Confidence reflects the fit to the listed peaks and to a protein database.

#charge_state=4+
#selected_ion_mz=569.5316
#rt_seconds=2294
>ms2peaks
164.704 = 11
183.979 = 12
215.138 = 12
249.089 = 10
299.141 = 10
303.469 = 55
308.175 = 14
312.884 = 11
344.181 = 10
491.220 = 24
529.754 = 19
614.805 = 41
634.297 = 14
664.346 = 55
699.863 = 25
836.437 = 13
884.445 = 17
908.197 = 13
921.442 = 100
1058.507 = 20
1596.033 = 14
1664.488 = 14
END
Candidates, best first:
- IETM[Oxidation]LGDTAVAVHPQDDRYK (prob. 0.90)
Modifications: oxidation on M4; Formula: C97H155N27O34S; Error: +1.0 ppm; Matched intensity: 68%
Peak labels: 215.138 a2; 249.089 int TM[Oxidation]; 308.175 int AVH; 344.181 b3; 491.220 b4; 529.754 y8 2+; 614.805 y10 2+; 664.346 y11 2+; 699.863 y12 2+; 884.445 y16-NH3 2+; 921.442 y7; 1058.507 y8

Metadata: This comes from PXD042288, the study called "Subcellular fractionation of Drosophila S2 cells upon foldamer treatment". The sample is from Drosophila melanogaster. Experimental condition: material: cultured cells; medium: Schneider's Drosophila medium; time: 48 h. The protein sample was treated with trypsin for digestion. Run on Q Exactive HF, fragmented with HCD.